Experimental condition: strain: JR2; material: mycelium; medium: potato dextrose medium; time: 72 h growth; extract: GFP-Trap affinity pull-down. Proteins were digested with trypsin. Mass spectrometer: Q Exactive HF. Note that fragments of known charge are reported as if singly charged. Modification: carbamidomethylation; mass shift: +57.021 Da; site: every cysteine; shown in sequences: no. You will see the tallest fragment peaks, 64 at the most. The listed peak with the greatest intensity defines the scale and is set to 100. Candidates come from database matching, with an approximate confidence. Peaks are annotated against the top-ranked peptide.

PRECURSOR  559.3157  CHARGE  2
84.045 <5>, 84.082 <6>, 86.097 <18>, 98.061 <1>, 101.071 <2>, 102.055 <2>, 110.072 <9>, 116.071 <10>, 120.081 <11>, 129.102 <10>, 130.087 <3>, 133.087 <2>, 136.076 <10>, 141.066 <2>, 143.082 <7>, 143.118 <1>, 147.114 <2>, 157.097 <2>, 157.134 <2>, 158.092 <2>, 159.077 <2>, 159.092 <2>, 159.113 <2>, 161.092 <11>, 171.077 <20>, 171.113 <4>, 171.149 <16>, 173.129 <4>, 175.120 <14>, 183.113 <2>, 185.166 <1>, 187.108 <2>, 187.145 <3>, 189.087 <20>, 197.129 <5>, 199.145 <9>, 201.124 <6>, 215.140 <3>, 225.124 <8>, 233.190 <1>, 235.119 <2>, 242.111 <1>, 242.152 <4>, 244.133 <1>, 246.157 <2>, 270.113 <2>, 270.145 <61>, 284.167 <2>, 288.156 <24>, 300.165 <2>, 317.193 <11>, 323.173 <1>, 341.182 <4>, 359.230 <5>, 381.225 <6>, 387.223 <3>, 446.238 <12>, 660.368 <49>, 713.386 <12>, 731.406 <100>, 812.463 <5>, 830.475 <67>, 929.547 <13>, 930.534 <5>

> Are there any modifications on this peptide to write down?
Modifications to report: none.

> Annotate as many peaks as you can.
84.05 is Imm-E-H2O | 86.10 is Imm-L/I | 102.06 is Imm-E | 143.08 is internal AA | 143.12 is internal VA-CO | 158.09 is y1-NH3 | 161.09 is a2 | 171.08 is b2-H2O | 171.11 is internal VA | 171.15 is internal VV-CO | 173.13 is internal TV-CO | 175.12 is y1 | 183.11 is internal TV-H2O | 187.15 is internal TL-CO | 189.09 is b2 | 197.13 is internal TL-H2O | 199.15 is internal VV | 201.12 is internal TV | 215.14 is internal TL | 246.16 is y2 | 270.15 is b3-H2O | 288.16 is b3 | 300.17 is y3-NH3 | 317.19 is y3 | 359.23 is a4 | 387.22 is b4 | 446.24 is y4 | 660.37 is y6 | 713.39 is y7-H2O | 731.41 is y7 | 812.46 is y8-H2O | 830.48 is y8 | 929.55 is y9

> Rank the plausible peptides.
- STVVATLEAAR (high, 99%)

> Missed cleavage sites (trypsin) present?
Missed sites: 0.

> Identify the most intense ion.
You are looking at y7 at m/z 731.406, which corresponds to the last 7 residues (ATLEAAR), charge 1+.